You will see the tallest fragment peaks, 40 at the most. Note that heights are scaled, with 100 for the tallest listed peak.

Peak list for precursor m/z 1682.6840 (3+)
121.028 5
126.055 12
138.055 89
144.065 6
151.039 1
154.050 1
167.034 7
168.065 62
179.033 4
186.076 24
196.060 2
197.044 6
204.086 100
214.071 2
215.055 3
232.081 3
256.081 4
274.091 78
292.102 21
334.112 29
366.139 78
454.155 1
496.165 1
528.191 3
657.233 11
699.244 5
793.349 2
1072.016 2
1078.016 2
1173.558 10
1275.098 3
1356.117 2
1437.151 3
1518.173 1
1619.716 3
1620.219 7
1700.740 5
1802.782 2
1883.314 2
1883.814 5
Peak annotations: no ion series assigned
Putative peptide: unidentified

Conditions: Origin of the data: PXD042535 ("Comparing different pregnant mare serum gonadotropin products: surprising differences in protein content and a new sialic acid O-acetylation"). The analysed material came from Equus caballus. The sample: material: pregnant mare serum gonadotropin product; product: company D. Protein cleavage by trypsin. Run on Q Exactive.